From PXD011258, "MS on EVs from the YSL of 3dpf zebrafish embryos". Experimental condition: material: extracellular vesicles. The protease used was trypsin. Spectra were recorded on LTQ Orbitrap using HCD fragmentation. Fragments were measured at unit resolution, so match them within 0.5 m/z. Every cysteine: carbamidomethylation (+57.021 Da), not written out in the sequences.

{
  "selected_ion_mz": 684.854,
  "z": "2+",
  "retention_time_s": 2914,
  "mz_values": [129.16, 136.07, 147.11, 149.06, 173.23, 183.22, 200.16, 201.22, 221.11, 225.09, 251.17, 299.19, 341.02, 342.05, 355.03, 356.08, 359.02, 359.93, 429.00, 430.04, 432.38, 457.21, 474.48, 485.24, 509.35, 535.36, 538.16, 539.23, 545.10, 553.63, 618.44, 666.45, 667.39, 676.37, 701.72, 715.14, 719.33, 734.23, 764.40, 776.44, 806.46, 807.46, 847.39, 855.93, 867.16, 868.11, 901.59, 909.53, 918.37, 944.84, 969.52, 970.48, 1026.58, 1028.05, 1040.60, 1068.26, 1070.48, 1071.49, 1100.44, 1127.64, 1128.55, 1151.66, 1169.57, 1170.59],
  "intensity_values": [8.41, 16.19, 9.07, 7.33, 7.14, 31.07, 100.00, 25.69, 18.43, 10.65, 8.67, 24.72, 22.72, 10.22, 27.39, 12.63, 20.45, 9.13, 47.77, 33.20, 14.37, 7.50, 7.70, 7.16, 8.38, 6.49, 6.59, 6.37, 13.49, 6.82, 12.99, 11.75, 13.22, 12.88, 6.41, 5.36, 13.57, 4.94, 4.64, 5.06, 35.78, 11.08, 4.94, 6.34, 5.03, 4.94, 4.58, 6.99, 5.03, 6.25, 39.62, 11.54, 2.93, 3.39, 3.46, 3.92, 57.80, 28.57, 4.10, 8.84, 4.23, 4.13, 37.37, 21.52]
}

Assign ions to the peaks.
147.11 y1 +K | 432.38 y4 +LTA | 618.44 y6 +AD | 719.33 y7 +T | 806.46 y8 +S | 969.52 y9 +Y | 485.24 y9++ | 1070.48 y10 +T | 1169.57 y11 +V | 200.16 b2 +AQ | 299.19 b3 +V | 129.16 y1-H2O | 183.22 b2-NH3 | 734.23 b7-NH3 | 535.36 a5 | 909.53 a9 | 136.07 Y immonium | 807.46 y8 isotope | 970.48 y9 isotope | 1071.49 y10 isotope | 1170.59 y11 isotope

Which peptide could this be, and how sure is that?
1) AQVTYSTADLTAK | confident, 99%

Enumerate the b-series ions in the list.
b2 and b3.

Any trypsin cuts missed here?
There are none.

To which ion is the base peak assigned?
Ion: b2. m/z: 200.16. Corresponds to the first 2 residues (AQ), charge 1+.

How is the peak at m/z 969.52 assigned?
The peak at m/z 969.52 is the ion y9, which here means the last 9 residues (YSTADLTAK), charge 1+.